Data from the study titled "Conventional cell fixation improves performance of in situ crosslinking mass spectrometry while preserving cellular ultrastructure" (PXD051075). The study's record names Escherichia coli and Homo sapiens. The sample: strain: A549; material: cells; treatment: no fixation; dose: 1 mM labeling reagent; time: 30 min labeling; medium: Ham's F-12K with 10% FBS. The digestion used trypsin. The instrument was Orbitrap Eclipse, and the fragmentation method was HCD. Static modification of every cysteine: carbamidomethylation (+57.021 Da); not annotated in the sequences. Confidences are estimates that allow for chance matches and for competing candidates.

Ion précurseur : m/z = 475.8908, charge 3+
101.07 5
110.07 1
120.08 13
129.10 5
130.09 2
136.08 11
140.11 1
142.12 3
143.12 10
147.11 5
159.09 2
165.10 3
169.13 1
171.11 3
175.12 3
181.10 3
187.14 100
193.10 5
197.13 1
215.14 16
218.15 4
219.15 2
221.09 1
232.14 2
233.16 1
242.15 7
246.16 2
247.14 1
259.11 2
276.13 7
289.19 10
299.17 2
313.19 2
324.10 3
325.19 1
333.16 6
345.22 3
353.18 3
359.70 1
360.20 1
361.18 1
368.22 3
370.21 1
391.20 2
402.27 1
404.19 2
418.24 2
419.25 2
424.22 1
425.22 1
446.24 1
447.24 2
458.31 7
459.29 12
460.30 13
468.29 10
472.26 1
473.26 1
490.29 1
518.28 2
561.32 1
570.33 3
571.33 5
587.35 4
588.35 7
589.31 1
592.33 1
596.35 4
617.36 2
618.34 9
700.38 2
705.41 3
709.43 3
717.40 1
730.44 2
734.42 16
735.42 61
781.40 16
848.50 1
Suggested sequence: no reliable match
Observed mass: 1424.651 Da